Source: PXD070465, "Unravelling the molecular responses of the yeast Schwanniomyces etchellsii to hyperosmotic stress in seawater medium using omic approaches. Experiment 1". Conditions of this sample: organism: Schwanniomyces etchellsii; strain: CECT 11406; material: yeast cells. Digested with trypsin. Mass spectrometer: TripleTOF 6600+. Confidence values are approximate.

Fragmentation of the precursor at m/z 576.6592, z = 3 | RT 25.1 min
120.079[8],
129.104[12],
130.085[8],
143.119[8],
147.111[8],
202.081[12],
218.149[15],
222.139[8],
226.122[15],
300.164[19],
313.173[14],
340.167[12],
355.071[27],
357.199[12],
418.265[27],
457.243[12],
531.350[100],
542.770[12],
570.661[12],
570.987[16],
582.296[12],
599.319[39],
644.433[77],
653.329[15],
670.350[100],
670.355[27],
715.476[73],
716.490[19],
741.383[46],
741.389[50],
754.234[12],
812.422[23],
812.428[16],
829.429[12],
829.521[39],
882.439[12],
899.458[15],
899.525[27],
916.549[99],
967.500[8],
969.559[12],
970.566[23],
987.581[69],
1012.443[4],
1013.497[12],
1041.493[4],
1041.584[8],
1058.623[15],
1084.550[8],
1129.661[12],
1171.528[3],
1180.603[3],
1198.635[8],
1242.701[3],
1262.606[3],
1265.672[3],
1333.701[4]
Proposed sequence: NKDIQAAASNALLSIAK
Match confidence: 0.99
Modified residues: none; Theoretical neutral mass: 1726.9577 Da; Error: -1.1 ppm; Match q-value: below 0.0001; Residues the ladder does not order: N1-Q5, S14-I15
Identified fragments:
120.079[8] [none],
129.104[12] [y1-H2O],
130.085[8] [y1-NH3],
143.119[8] [none],
147.111[8] [y1],
202.081[12] [internal SN],
218.149[15] [y2],
222.139[8] [none],
226.122[15] [b2-NH3],
300.164[19] [b5++],
313.173[14] [none],
340.167[12] [b3-H2O],
355.071[27] [none],
357.199[12] [none],
418.265[27] [y4],
457.243[12] [none],
531.350[100] [y5],
542.770[12] [b11++],
570.661[12] [p-H2O+++],
570.987[16] [p-NH3+++],
582.296[12] [b5-NH3],
599.319[39] [b5],
644.433[77] [y6],
653.329[15] [b6-NH3],
670.350[100] [b6],
670.355[27] [none],
715.476[73] [y7],
716.490[19] [none],
741.383[46] [none],
741.389[50] [b7],
754.234[12] [none],
812.422[23] [none],
812.428[16] [b8],
829.429[12] [none],
829.521[39] [y8],
882.439[12] [b9-NH3],
899.458[15] [b9],
899.525[27] [y9-NH3],
916.549[99] [y9],
967.500[8] [none],
969.559[12] [y10-H2O],
970.566[23] [y10-NH3],
987.581[69] [y10],
1012.443[4] [none],
1013.497[12] [b10],
1041.493[4] [none],
1041.584[8] [y11-NH3],
1058.623[15] [y11],
1084.550[8] [b11],
1129.661[12] [y12],
1171.528[3] [none],
1180.603[3] [b12-NH3],
1198.635[8] [none],
1242.701[3] [none],
1262.606[3] [none],
1265.672[3] [none],
1333.701[4] [none]